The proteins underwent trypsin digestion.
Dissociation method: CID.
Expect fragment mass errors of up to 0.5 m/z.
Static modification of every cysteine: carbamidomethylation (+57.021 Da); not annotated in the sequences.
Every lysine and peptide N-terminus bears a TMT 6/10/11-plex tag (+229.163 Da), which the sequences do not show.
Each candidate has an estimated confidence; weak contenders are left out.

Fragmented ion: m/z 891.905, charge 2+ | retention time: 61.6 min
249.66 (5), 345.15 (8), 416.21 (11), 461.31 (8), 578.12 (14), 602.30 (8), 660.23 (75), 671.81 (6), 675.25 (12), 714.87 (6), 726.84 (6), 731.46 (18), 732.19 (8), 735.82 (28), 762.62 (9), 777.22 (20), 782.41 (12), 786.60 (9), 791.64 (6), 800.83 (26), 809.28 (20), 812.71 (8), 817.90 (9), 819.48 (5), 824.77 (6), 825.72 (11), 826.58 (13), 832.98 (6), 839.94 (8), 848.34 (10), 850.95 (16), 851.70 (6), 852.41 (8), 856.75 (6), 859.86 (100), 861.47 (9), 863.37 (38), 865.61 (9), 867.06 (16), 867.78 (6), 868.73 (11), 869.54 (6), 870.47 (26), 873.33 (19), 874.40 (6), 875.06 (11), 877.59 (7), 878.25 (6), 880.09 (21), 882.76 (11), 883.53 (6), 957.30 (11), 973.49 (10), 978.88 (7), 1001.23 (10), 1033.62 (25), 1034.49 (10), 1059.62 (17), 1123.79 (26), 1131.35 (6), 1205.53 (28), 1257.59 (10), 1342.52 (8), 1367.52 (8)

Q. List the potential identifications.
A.
- ADEDPIMGFHQM[Oxidation]F (prob. 0.99)

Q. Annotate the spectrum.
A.
b4: 660.23
b11^2: 735.82
b9: 1205.53
b6: 870.47
y4: 578.12
y6: 782.41
p-H2O^2: 882.76
b2: 416.21
a7: 973.49
b10: 1342.52
b6-H2O: 852.41
y11: 1367.52
b10^2: 671.81

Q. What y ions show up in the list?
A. y4, y6 and y11.